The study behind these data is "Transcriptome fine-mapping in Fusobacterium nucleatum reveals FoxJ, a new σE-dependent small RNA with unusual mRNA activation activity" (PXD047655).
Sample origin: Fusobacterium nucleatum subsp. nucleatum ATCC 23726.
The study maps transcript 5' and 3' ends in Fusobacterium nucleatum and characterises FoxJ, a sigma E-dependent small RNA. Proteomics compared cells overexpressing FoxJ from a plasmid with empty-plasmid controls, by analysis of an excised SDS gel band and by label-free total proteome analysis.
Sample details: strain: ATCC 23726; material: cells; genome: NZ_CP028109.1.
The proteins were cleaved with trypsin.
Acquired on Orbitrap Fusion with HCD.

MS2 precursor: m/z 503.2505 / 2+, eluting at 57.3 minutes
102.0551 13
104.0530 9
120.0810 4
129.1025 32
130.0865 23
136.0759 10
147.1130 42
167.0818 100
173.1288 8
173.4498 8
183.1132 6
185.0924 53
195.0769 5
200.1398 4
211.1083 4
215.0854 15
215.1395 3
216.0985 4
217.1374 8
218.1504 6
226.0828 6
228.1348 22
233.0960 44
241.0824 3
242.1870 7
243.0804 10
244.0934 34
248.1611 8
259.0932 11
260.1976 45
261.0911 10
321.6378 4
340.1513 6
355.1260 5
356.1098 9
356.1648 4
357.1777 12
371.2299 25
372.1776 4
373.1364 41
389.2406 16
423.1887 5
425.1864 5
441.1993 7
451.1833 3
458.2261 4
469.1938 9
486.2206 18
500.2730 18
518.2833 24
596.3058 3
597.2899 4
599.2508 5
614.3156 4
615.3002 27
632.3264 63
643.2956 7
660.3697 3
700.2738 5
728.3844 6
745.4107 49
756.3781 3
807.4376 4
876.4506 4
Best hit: EMLNEELK
Estimated confidence: secure
Next best: none
Modifications: none | Explained intensity: 67% | Cleavages seen: 7 of 7 | Protein match: Peptide chain release factor 1 (prfA, Q8R5W0) | Neutral mass: 1004.486 Da | Order not shown by the fragments: none
Fragment annotation:
y1+ 147.1130
y2+ 260.1976
y3+ 389.2406
y4+ 518.2833
y5+ 632.3264
y6+ 745.4107
y7+ 876.4506
b2+ 261.0911
y1-H2O+ 129.1025
y1-NH3+ 130.0865
y2-H2O+ 242.1870
y3-H2O+ 371.2299
y4-H2O+ 500.2730
y5-H2O+ 614.3156
y5-NH3+ 615.3002
y6-NH3+ 728.3844
b2-H2O+ 243.0804
b3-H2O+ 356.1648
b5-H2O+ 599.2508
a1+ 102.0551
a2+ 233.0960
int LN-CO 200.1398
int NE-CO 216.0985
int NE-H2O 226.0828
int LN 228.1348
int EE-H2O 241.0824
int NE 244.0934
int EE 259.0932
int NEE-H2O 355.1260
int LNE 357.1777
int EEL 372.1776
int NEE 373.1364
int LNEE 486.2206
imm(M) 104.0530